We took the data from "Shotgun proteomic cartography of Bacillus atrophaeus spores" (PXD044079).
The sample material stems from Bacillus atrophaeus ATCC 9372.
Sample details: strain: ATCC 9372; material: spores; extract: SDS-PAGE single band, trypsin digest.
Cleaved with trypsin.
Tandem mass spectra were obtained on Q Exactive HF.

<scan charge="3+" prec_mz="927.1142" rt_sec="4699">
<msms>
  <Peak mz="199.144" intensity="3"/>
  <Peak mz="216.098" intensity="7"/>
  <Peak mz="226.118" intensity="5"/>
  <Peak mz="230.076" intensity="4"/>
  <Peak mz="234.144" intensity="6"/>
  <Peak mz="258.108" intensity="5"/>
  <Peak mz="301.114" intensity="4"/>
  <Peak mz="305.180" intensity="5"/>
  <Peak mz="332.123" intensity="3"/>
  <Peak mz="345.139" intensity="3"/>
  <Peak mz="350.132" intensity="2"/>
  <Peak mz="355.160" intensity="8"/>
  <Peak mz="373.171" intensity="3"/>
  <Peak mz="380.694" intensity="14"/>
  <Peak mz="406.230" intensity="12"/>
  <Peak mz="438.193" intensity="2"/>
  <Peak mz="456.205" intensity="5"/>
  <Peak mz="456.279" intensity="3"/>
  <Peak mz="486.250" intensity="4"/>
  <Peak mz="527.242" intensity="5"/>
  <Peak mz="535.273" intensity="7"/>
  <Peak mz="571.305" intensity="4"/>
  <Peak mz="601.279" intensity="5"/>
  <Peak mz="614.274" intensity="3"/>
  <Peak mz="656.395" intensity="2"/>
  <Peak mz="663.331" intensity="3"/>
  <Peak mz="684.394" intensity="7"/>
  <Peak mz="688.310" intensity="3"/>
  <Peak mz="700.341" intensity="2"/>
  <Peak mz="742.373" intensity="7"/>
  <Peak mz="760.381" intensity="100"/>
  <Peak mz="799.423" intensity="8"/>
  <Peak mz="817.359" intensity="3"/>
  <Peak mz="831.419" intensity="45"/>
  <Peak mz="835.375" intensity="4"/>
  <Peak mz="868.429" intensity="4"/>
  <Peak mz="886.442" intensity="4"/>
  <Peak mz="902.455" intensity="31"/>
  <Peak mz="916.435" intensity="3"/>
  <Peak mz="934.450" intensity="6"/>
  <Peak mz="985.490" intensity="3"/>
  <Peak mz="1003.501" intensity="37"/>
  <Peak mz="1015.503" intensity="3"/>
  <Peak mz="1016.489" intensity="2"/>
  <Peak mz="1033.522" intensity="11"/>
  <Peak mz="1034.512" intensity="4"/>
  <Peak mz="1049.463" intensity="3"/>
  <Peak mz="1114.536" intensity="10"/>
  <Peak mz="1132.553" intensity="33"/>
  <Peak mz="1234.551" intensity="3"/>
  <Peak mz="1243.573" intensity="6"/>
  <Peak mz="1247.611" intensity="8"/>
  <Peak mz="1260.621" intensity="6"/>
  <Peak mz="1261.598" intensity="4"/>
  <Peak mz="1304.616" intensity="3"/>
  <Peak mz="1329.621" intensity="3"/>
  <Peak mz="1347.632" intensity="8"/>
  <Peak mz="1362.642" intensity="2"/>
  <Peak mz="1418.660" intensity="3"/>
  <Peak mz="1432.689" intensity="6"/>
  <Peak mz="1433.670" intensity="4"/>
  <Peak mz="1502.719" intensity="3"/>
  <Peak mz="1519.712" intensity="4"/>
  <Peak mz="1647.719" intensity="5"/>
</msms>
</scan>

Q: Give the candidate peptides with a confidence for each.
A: VVKEDIDSFVN(+0.98)GGASQETAAPQETASK
Match probability: 98%
Other possibilities: -

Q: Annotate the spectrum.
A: 234.144 y2 | 305.180 y3 | 406.230 y4 | 535.273 y5 | 663.331 y6 | 760.381 y7 | 380.694 y7^2+ | 831.419 y8 | 902.455 y9 | 1003.501 y10 | 1132.553 y11 | 1260.621 y12 | 1347.632 y13 | 1418.660 y14 | 1647.719 y17 | 199.144 b2 | 456.279 b4 | 571.305 b5 | 684.394 b6 | 799.423 b7 | 886.442 b8 | 1033.522 b9 | 1247.611 b11 | 1304.616 b12 | 1432.689 b14 | 1519.712 b15 | 742.373 y7-18 | 985.490 y10-18 | 1114.536 y11-18 | 1243.573 y12-17 | 1329.621 y13-18 | 868.429 b8-18 | 1015.503 b9-18 | 1016.489 b9-17 | 1502.719 b15-17 | 656.395 a6 | 216.098 int. SQ | 226.118 int. PQ | 230.076 int. N(+0.98)GG | 258.108 int. QE | 301.114 int. N(+0.98)GGA | 332.123 int. DSF-18 | 345.139 int. SQE | 350.132 int. DSF | 355.160 int. PQE | 373.171 int. KED | 456.205 int. PQET | 527.242 int. PQETA | 614.274 int. PQETAS

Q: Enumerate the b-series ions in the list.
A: b2, b4, b5, b6, b7, b8, b9, b11, b12, b14 and b15.

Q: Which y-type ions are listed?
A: y2, y3, y4, y5, y6, y7, y8, y9, y10, y11, y12, y13, y14 and y17.